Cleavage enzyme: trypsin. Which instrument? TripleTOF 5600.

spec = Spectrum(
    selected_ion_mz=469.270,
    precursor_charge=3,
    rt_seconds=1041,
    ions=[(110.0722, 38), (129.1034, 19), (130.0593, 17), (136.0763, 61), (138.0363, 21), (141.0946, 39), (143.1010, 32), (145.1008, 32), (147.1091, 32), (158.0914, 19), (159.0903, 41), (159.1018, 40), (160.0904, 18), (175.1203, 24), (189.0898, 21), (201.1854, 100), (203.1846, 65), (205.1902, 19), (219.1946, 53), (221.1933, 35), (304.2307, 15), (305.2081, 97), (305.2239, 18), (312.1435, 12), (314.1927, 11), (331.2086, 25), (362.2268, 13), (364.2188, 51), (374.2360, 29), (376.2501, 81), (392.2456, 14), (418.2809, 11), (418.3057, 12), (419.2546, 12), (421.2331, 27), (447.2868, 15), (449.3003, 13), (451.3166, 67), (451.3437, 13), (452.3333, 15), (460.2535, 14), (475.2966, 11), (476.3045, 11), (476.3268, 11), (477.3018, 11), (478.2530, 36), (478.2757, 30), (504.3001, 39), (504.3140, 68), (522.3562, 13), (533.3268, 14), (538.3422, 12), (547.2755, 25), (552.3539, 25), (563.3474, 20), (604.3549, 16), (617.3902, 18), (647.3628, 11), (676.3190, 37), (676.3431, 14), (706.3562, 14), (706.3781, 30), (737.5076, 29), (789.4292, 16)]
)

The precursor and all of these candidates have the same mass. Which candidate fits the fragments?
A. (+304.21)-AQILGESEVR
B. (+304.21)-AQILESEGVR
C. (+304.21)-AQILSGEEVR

It is B, (+304.21)-AQILESEGVR.

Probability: 99%
Peaks accounted for:
b1	376.2501
b2	504.3140
y6	676.3190
y3	331.2086
y5	547.2755
y1	175.1203
y1-NH3	158.0914
b3	617.3902
y4	460.2535
a2	476.3045